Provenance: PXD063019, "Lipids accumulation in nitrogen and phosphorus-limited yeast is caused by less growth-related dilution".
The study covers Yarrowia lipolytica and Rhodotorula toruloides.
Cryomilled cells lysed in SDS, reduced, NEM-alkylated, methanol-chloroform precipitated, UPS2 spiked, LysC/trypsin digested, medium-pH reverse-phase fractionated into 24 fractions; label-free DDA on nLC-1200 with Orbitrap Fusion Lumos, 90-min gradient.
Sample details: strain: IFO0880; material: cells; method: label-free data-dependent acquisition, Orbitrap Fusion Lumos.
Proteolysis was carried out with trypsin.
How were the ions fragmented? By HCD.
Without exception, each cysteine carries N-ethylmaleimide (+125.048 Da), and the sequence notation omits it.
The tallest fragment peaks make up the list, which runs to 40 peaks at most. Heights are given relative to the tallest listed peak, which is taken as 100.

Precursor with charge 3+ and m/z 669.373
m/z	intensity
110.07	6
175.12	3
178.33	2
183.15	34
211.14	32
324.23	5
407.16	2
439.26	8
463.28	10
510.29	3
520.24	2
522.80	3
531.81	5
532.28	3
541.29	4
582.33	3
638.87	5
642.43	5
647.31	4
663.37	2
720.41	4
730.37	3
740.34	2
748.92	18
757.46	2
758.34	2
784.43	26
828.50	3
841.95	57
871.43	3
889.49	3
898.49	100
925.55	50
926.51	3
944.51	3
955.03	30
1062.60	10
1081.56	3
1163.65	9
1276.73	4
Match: PLIDAGYLTHPADIQILR, 0.99
Matched intensity: 95% | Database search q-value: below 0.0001 | Measured neutral mass: 2005.097 Da | Order taken from the database: I14-L17
Fragment assignments:
ion	m/z
immonium H	110.07
y1+	175.12
a2+	183.15
b2+	211.14
b3+	324.23
internal DAGY	407.16
b4+	439.26
y8++	463.28
b5+	510.29
y9-H2O++	522.80
y9++	531.81
b10-H2O++	532.28
b10++	541.29
y10++	582.33
y11++	638.87
y5+	642.43
p-H2O+++	663.37
y12++	720.41
y13++	748.92
y6+	757.46
y14++	784.43
y7+	828.50
y15++	841.95
y16-H2O++	889.49
y16++	898.49
y8+	925.55
b9+	944.51
y17++	955.03
y9+	1062.60
b10+	1081.56
y10+	1163.65
y11+	1276.73